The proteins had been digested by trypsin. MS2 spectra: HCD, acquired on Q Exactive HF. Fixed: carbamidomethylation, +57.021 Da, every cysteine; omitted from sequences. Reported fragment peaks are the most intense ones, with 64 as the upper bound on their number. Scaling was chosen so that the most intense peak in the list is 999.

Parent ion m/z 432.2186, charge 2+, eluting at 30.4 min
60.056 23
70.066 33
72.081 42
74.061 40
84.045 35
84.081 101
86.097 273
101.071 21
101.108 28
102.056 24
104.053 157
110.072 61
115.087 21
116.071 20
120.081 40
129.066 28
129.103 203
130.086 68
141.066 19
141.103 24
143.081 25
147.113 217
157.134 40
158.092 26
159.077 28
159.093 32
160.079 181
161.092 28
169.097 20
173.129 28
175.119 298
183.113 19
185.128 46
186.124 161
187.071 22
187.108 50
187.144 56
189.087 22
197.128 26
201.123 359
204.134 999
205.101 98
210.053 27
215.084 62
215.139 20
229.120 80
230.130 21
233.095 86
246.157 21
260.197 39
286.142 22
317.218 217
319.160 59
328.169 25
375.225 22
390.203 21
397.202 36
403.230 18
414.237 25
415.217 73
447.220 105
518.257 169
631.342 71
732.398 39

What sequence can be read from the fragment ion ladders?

A precursor at m/z 432.2186 with charge 2+ means a neutral mass of 862.423 Da.

Reading the y ions from the C-terminus, with water plus a proton (19.018) as the start:
y1 147.113: +128.095 = K
y2 204.134: +57.021 = G
y3 319.160: +115.026 = D
y4 390.203: +71.043 = A
y5 447.220: +57.017 = G
y6 518.257: +71.037 = A
y7 631.342: +113.085 = L/I
MH+ - last y ion: 232.09 = a mass that would fit M + T

Sequence with mass gaps: [232.09 Da]LAGADGK. L = Leu or Ile.

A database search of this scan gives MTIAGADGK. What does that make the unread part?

232.09 = MT (calculated 232.088)
Calculated mass 862.422 Da; observed 862.423 Da.

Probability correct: 0.99
Ion assignments:
74.06  Imm-T
84.08  Imm-K-NH3
86.10  Imm-L/I
101.07  int. AG-CO
101.11  Imm-K
104.05  Imm-M
129.07  int. AG
129.10  y1-H2O
130.09  y1-NH3
147.11  y1
157.13  int. IA-CO
159.08  int. AD-CO
185.13  int. IA
186.12  y2-H2O
187.07  int. AD
187.11  y2-NH3
187.14  int. TI-CO
197.13  int. TI-H2O
204.13  y2
205.10  a2
215.08  b2-H2O
215.14  int. TI
233.10  b2
319.16  y3
328.17  b3-H2O
390.20  y4
447.22  y5
518.26  y6
631.34  y7